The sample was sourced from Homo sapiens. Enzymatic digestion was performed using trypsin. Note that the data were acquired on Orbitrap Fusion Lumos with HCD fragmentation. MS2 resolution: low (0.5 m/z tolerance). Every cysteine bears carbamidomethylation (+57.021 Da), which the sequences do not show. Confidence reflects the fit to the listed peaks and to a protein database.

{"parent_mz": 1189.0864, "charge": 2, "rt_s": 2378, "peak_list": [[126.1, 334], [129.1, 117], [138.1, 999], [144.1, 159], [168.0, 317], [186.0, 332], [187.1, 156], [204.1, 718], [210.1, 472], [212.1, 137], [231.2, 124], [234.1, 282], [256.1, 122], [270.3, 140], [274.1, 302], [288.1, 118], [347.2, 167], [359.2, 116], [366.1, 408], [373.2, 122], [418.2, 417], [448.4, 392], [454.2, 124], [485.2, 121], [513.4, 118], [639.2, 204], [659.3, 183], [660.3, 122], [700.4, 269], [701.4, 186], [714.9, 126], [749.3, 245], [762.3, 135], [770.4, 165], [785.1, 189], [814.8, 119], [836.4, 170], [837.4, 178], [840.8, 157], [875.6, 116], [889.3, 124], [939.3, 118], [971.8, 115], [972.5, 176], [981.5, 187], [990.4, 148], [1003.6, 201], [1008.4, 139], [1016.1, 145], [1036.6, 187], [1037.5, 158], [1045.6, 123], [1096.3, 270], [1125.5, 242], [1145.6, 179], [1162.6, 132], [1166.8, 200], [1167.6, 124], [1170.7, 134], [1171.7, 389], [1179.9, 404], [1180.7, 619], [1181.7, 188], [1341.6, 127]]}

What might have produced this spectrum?
SVTEQDSKDSTYSLSSTLTLSK
Conf.: 99%

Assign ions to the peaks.
y2 +SK (234.1), y3 +L (347.2), y4 +T (448.4), y7 +STL (749.3), y8 +S (836.4), y10 +SL (1036.6), y19²⁺ (1045.6), y20²⁺ +T (1096.3), y21²⁺ +V (1145.6), b3 +SVT (288.1), b8 (875.6), b9 +D (990.4), b12 +STY (1341.6), b13²⁺ +S (714.9), y1-H2O (129.1), b3-H2O (270.3), b9-H2O (972.5), parent-H2O²⁺ (1179.9)